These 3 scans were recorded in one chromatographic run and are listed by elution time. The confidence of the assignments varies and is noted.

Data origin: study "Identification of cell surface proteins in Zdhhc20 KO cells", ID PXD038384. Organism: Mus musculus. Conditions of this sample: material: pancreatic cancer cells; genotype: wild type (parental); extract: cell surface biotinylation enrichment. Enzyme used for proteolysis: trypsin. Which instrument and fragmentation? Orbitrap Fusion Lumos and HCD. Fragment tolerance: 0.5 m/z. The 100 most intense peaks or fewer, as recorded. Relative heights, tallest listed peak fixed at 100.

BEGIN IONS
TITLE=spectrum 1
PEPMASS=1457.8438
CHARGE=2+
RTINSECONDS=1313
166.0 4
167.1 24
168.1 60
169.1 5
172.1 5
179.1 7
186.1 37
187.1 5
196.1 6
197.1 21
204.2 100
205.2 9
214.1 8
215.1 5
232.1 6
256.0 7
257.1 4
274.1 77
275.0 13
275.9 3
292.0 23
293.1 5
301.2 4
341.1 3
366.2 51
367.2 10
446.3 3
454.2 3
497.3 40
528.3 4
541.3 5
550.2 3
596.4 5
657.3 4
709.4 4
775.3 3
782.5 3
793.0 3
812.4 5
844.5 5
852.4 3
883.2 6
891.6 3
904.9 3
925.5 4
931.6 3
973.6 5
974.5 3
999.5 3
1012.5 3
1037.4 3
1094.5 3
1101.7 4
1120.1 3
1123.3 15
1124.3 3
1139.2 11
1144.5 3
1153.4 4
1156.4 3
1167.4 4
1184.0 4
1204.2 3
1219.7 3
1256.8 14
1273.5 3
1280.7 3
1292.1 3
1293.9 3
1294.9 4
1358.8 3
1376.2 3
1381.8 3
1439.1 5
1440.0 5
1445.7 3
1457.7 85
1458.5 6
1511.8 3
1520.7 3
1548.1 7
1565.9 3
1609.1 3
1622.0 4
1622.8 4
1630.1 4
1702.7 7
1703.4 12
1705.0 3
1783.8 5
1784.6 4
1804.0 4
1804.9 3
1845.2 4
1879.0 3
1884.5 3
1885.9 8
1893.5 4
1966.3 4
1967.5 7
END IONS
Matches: unassigned

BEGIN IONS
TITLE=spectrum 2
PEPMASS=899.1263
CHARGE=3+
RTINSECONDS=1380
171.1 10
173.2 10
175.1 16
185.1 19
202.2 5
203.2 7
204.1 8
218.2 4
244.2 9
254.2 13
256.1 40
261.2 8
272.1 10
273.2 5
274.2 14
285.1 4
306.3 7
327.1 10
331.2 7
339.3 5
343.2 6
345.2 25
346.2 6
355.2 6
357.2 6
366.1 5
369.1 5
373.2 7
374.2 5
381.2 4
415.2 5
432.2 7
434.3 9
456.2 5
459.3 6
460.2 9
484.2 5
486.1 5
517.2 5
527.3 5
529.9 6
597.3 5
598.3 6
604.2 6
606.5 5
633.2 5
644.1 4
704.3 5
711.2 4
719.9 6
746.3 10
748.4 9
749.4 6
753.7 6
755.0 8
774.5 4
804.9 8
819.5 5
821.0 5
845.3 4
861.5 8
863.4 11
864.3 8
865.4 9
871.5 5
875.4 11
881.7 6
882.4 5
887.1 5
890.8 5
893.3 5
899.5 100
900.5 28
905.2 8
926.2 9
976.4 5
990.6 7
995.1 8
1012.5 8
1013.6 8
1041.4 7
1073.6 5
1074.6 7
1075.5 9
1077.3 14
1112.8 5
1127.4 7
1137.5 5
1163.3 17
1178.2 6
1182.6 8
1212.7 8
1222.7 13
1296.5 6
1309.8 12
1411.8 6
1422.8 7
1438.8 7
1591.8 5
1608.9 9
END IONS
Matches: not identified

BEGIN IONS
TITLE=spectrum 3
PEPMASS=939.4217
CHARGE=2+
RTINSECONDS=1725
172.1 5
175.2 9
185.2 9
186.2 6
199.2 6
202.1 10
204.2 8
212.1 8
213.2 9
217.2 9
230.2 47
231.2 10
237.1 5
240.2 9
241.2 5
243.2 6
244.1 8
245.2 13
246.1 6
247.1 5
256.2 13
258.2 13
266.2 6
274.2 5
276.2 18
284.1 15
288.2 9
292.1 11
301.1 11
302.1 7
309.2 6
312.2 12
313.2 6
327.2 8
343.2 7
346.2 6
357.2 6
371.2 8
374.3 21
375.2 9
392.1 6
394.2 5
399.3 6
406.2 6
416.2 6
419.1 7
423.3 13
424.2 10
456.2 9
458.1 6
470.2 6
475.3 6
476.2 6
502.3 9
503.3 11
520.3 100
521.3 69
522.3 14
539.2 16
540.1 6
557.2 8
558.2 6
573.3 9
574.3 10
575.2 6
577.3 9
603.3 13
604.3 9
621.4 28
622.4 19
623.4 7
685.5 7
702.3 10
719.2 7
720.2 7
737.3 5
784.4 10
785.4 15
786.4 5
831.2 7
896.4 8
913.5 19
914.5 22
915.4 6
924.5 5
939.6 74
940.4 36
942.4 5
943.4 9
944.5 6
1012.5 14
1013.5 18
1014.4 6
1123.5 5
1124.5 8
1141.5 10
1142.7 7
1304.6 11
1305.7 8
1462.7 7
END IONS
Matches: unknown